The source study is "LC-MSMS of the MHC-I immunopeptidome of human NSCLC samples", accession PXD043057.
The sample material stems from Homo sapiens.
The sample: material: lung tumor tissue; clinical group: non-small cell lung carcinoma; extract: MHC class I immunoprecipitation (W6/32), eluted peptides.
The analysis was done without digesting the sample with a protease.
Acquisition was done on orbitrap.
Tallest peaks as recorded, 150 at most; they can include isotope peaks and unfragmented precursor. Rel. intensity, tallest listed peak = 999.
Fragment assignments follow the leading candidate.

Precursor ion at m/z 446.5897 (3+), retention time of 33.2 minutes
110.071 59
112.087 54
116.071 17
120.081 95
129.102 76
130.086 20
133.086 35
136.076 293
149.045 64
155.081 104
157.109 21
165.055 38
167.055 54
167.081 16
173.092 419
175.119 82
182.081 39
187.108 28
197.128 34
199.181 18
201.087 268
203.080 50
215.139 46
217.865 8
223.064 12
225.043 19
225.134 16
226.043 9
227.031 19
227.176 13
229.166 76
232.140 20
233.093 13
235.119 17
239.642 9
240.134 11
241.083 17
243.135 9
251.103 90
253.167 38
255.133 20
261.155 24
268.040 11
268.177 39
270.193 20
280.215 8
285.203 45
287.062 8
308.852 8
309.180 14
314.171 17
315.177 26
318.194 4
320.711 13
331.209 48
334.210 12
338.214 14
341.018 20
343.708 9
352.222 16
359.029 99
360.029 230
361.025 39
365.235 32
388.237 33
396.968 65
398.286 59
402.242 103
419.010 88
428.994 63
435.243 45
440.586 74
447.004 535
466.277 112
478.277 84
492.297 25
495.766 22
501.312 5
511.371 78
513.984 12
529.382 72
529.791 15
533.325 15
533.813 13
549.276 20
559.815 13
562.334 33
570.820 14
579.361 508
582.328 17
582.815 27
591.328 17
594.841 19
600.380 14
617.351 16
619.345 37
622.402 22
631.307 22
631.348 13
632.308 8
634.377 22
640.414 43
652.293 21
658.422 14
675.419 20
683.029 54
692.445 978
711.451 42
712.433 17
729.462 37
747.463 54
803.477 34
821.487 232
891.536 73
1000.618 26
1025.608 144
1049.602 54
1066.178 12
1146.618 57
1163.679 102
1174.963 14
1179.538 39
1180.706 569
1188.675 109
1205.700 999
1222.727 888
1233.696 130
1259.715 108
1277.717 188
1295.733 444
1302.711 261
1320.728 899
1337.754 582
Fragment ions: y_1 175.119, y_2 232.140, y_3 331.209, y_4 478.277, y_4^2+ 239.642, y_5 634.377, y_6 747.463, y_9 1222.727, b_9^2+ 582.328, y_1-H2O 157.109, y_5-NH3 617.351, y_5-NH3^2+ 309.180, y_9-NH3 1205.700, b_7-NH3^2+ 495.766, b_9-NH3 1146.618, a_2 251.103, parent-H2O^3+ 440.586, parent 1337.754, imm. R-NH3 112.087, imm. F 120.081, imm. Y 136.076
Top hit: DYRRIRFVGR, 99%
Chemical formula: C59H96N22O14; Explained intensity: 28%; Cleavages seen: 7 of 9; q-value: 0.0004; Protein match: NADH dehydrogenase [ubiquinone] iron-sulfur protein 6, mitochondrial (NDUFS6, O75380); Residues: 50-59; Protein's organism: Homo sapiens; Measured neutral mass: 1336.747 Da; Order not fixed by the main ion series: Y2-R4